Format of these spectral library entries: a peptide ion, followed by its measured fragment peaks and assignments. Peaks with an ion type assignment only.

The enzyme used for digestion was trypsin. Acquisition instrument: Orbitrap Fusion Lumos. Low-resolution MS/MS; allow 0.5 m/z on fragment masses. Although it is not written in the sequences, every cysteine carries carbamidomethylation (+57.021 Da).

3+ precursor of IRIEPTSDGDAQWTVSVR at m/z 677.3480
361.25=16.2 y3; 460.41=19.8 y4; 512.45=36.8 b4; 561.43=57.7 y5;
710.52=20.5 b6; 729.60=14.1 y6-18; 747.50=100.0 y6; 779.58=13.9 b7-18;
797.53=15.8 b7; 858.55=24.6 y7-17; 875.57=38.5 y7; 929.52=15.7 y8-17;
946.60=17.3 y8; 1084.59=69.7 b10; 1155.65=29.9 b11; 1283.67=51.2 b12
Est. probability: 0.99

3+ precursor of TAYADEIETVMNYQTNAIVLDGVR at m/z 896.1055
331.24=36.8 y3; 446.23=16.3 y4; 559.35=31.7 y5; 633.30=16.7 b6-18;
651.29=18.0 b6; 658.41=74.1 y6; 746.30=14.5 b7-18; 764.48=19.7 b7;
771.49=63.7 y7; 806.54=13.7 b14-18(2+); 842.51=40.3 y8; 875.44=13.5 b8-18;
956.56=57.6 y9; 958.53=12.6 b17(2+); 976.50=26.3 b9-18; 1039.64=13.2 y10-18;
1057.67=100.0 y10; 1075.54=15.2 b10-18; 1185.72=63.0 y11; 1330.70=14.3 y12-18;
1348.78=29.2 y12; 1445.76=12.5 y13-17; 1462.78=24.2 y13; 1576.84=16.9 y14-17;
1593.86=19.6 y14
Est. probability: 0.99

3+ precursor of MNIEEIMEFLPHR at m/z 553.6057
205.26=7.4 y3(2+); 229.13=7.0 b2-17; 246.19=22.4 b2; 409.34=100.0 y3;
465.44=11.1 y7(2+); 488.24=7.7 b4; 522.41=34.6 y4; 586.57=6.7 y9(2+);
599.32=9.3 b5-18; 617.31=14.9 b5; 642.01=7.9 y10-18(2+); 650.69=11.5 y10(2+);
669.44=55.4 y5; 707.59=10.2 y11(2+); 730.38=15.4 b6; 764.49=10.2 y12(2+);
780.43=8.5 y6-18; 798.49=63.4 y6; 861.44=8.5 b7; 929.51=77.8 y7;
973.40=6.7 b8-17; 990.46=11.3 b8; 1042.55=22.1 y8; 1171.62=23.3 y9;
1300.67=21.5 y10
Est. probability: 0.99